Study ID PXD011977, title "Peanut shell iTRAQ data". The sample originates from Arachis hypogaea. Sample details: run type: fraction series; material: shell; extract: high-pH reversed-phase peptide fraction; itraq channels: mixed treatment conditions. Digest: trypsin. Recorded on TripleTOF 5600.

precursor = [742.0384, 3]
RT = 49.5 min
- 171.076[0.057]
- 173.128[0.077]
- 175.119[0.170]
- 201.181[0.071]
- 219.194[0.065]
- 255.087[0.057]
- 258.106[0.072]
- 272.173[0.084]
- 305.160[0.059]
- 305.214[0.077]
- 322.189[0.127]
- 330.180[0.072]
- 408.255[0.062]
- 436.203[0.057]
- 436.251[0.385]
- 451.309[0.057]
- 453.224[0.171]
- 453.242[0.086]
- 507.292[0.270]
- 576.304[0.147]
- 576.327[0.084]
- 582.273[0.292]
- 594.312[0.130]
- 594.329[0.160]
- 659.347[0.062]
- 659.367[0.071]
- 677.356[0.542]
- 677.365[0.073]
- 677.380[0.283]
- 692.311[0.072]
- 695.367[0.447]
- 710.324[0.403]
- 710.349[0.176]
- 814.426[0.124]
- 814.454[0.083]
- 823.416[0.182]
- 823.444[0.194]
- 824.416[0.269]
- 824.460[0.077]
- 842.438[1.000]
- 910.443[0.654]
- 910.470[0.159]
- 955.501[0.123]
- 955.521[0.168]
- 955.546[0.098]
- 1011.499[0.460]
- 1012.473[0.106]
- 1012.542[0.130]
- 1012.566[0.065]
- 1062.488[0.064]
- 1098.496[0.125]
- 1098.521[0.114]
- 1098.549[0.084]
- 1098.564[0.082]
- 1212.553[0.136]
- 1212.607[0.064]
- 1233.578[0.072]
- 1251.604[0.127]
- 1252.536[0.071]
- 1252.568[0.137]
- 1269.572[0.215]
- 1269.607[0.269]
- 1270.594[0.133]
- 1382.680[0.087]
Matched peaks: y1+ +R = 175.119 | y2+ +F = 322.189 | y3+ +M = 453.224 | y4+ +E = 582.273 | y5+ +Q = 710.324 | y6+ +I = 823.416 | y7+ +S = 910.443 | y8+ +T = 1011.499 | y9+ +S = 1098.521 | y10+ +N = 1212.553 | y11+ +G = 1269.572 | y12+ +I = 1382.680 | b1+ +[+304.2054]-M = 436.251 | b2+ +A = 507.292 | b3+ +S = 594.329 | b4+ +T = 695.367 | b5+ +F = 842.438 | b6+ +I = 955.521 | b7+ +G = 1012.542 | y2-NH3+ = 305.160 | y3-NH3+ = 436.203 | y5-H2O+ = 692.311 | y11-NH3+ = 1252.568 | b3-H2O+ = 576.304 | b4-H2O+ = 677.356 | b5-H2O+ = 824.416 | a1+ = 408.255 | int. QE = 258.106 | intact tag = 305.214
Putative peptide: [+304.2054]-MASTFIGNSTSIQEMFR
How sure: 99%
Stretches of unproven order: none